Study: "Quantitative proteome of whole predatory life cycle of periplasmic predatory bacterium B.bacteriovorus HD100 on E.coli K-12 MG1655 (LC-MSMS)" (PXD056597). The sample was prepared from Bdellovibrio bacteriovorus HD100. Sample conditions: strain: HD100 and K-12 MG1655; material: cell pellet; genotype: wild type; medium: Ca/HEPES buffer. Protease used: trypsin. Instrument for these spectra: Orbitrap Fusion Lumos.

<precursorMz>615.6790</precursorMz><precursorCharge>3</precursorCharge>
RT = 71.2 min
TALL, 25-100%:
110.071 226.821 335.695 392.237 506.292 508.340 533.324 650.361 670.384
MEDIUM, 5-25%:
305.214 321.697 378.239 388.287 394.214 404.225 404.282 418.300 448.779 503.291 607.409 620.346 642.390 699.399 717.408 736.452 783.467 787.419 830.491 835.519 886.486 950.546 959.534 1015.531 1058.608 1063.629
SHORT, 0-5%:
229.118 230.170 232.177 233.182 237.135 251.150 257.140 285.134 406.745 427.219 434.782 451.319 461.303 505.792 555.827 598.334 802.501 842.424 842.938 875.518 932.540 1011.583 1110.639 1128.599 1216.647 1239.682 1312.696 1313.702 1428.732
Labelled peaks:
* 404.225 = y4
* 503.291 = y5 +V
* 650.361 = y6 +F
* 787.419 = y7 +H
* 394.214 = y7^2
* 886.486 = y8 +V
* 1015.531 = y9 +E
* 1312.696 = y12 +PSI
* 418.300 = b1 +(tmtpro)-L
* 533.324 = b2 +D
* 717.408 = b4 +PS
* 830.491 = b5 +I
* 959.534 = b6 +E
* 1058.608 = b7 +V
* 598.334 = b8^2 +H
* 699.399 = b4-H2O
* 802.501 = a5
* 427.219 = internal PSIE
* 110.071 = immonium H
* 305.214 = cleaved tag
* 1313.702 = y12 iso1
Shortlist:
1. (tmtpro)-LDPSIEVHFVGTAR (99%)
PTMs: a TMTpro tag on the N-terminus
Formula: C77[13C]7H134N20[15N]2O24
Theoretical neutral mass: 1844.0117 Da
Mass error: +1.9 ppm
Matched intensity: 37%
Backbone bonds with an ion: 9 of 13
Source protein: UDP-N-acetylglucosamine--N-acetylmuramyl-(pentapeptide) pyrophosphoryl-undecaprenol N-acetylglucosamine transferase (murG, Q6MIG1)
Protein positions: 31-44
Residues whose order the peaks leave open: P3-S4, G11-R14